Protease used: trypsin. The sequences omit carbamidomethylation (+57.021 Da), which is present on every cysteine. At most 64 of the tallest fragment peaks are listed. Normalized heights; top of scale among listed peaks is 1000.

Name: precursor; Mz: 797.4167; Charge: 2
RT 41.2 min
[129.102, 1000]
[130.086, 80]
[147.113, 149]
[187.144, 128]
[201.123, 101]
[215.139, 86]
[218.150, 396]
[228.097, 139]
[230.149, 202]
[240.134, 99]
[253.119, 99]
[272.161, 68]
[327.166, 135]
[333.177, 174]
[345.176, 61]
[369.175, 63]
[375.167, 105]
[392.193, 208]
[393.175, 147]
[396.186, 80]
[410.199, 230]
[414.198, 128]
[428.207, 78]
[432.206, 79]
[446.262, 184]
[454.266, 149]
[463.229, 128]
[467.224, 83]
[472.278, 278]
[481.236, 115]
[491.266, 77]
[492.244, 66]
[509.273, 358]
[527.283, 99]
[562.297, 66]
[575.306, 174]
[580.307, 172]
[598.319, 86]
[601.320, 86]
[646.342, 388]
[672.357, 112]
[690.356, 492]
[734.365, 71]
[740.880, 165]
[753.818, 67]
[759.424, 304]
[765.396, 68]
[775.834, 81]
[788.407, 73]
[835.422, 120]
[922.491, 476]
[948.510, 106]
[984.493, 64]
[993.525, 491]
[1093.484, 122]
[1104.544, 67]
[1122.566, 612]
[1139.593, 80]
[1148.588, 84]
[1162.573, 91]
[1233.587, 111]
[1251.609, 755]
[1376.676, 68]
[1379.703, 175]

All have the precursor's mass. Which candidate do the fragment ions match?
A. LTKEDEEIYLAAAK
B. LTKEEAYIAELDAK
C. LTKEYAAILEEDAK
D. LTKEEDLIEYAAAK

Choice B, LTKEEAYIAELDAK.

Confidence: fairly high
Interpreted peaks: 129.102 [y1-H2O], 1251.609 [y11], 1122.566 [y10], 690.356 [y12++], 993.525 [y9], 922.491 [y8], 218.150 [y2], 646.342 [y6], 759.424 [y7], 472.278 [b4], 230.149 [int TK], 446.262 [y4], 1379.703 [y12], 333.177 [y3], 575.306 [y5], 740.880 [y13++], 454.266 [b4-H2O], 147.113 [y1], 187.144 [a2], 835.422 [b7], 672.357 [b6], 1233.587 [y11-H2O], 948.510 [b8], 201.123 [y2-NH3], 601.320 [b5], 215.139 [b2], 1148.588 [b10], 130.086 [y1-NH3]